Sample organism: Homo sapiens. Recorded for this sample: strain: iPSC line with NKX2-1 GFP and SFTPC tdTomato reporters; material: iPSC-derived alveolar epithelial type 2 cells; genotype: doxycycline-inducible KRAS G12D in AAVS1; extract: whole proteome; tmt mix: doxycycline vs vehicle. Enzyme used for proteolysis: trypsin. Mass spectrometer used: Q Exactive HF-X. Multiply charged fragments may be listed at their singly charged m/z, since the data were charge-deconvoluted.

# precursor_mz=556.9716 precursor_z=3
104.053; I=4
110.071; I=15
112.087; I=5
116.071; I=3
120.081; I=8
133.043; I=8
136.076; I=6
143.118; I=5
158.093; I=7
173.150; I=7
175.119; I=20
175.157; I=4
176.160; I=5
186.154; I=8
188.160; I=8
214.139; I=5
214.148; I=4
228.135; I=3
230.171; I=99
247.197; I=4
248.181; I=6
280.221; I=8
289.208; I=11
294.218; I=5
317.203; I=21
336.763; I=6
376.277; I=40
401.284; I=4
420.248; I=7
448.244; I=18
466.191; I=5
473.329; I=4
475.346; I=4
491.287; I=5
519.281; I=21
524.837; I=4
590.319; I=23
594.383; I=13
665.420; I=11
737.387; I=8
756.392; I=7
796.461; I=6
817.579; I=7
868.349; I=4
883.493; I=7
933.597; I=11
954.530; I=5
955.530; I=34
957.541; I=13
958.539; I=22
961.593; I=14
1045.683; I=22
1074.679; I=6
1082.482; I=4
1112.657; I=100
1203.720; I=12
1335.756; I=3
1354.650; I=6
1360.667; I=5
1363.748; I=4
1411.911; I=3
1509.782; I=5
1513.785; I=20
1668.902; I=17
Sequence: [TMT6plex]-K[TMT6plex]LTC[Carbamidomethyl]LEC[Carbamidomethyl]MR
Posterior probability: 0.90
Molecular formula: C64[13C]8H127N17[15N]2O19S3
Theoretical neutral mass: 1667.8927 Da
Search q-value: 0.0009
Taxon: Homo sapiens
Neutral mass: 1667.893 Da
Order not fixed by the main ion series: L2-T3
Matched peaks:
  175.12 y1+ +R
  466.19 y3+ +C[Carbamidomethyl]M
  868.35 y6+ +C[Carbamidomethyl]LE
  1082.48 y8+ +LT
  294.22 b1++ +[TMT6plex]-K[TMT6plex]
  401.28 b3++ +LT
  961.59 b4+ +C[Carbamidomethyl]
  1074.68 b5+ +L
  1203.72 b6+ +E
  1363.75 b7+ +C[Carbamidomethyl]
  158.09 y1-NH3+
  933.60 a4+
  1335.76 a7+
  1668.90 precursor+
  104.05 Imm-M
  112.09 Imm-R-NH3
  133.04 Imm-C(cam)
  230.17 cleaved tag